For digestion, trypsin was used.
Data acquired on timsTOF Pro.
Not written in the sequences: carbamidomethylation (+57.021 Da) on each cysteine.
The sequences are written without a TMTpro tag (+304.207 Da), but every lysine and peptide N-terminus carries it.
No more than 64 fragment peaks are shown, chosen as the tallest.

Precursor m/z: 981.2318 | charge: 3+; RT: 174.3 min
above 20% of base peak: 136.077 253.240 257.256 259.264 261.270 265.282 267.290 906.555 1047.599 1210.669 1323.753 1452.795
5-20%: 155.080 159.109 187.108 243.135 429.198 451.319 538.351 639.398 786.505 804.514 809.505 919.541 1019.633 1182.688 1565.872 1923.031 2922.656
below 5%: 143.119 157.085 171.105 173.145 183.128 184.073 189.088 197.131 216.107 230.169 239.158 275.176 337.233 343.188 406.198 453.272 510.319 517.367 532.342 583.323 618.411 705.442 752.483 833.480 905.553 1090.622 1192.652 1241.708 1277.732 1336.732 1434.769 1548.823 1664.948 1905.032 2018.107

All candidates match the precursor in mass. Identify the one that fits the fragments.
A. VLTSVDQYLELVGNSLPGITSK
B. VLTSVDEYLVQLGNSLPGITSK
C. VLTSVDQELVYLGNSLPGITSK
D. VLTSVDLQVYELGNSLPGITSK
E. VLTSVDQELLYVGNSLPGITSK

Choose A, VLTSVDQYLELVGNSLPGITSK. b and y ions with a match: 21 for A, 16 for B, 17 for C, 16 for D and 18 for E.

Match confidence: 0.99
Assignments: y1 at 451.319 | y2 at 538.351 | y3 at 639.398 | y4 at 752.483 | y5 at 809.505 | y6 at 906.555 | y7 at 1019.633 | y7++ at 510.319 | y10 at 1277.732 | b2 at 517.367 | b3 at 618.411 | b4 at 705.442 | b5 at 804.514 | b6 at 919.541 | b7 at 1047.599 | b8 at 1210.669 | b9 at 1323.753 | b10 at 1452.795 | b11 at 1565.872 | b12 at 1664.948 | b15 at 1923.031 | b5-H2O at 786.505 | b8-H2O at 1192.652 | b10-H2O at 1434.769 | b15-H2O at 1905.032 | b16-H2O at 2018.107 | int PG at 155.080 | int SV at 187.108 | int TS at 189.088 | int LE at 243.135 | int YLE at 406.198 | Imm-Y at 136.077